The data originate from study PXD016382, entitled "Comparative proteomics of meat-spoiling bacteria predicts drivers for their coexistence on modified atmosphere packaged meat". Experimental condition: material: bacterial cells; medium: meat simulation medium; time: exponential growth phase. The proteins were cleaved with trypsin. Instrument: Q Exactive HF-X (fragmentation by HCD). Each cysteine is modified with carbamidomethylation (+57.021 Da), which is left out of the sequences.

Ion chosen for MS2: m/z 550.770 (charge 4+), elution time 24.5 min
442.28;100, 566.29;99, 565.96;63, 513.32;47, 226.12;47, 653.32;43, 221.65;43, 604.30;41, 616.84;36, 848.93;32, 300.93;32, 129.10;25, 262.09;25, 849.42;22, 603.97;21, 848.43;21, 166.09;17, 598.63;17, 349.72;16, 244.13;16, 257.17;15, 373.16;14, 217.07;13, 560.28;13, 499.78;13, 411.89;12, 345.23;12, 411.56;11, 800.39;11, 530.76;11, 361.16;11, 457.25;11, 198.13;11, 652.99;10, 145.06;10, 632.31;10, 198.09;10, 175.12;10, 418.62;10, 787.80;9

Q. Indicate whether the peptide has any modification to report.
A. Yes (oxidation on M4).

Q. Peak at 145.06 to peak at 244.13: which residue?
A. The spacing comes out at 99.07. That corresponds to valine (V), residue mass 99.07.

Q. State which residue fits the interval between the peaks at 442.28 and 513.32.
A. Gap of 71.04 observed, consistent with residue mass 71.04 for alanine (A).

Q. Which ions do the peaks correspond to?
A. 175.12 is y1, 345.23 is y3, 442.28 is y4, 221.65 is y4^2, 513.32 is y5, 257.17 is y5^2, 349.72 is y7^2, 499.78 is y11^2, 616.84 is y13^2, 411.56 is y13^3, 457.25 is y14^3, 848.43 is y17^2, 565.96 is y17^3, 603.97 is y18^3, 652.99 is y19^3, 145.06 is b2, 244.13 is b3, 226.12 is b3-18, 373.16 is b4-18, 262.09 is M[Oxidation]N internal, 361.16 is VM[Oxidation]N internal, 411.89 is y13^3 M+1, 566.29 is y17^3 M+1, 604.30 is y18^3 M+1, 848.93 is y17^2 M+1

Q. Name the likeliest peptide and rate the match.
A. GSVM[Oxidation]NPNDHPHGGGEGKAPIGR
P(correct): 99%

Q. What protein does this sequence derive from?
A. Large ribosomal subunit protein uL2 (rplB, A0A2R7ZTP0, Carnobacterium divergens), residues 222 to 243 (other genes whose proteins hold it: 2).

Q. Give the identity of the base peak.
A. m/z 442.28 is identified as y4, representing the last 4 residues (PIGR), charge 1+.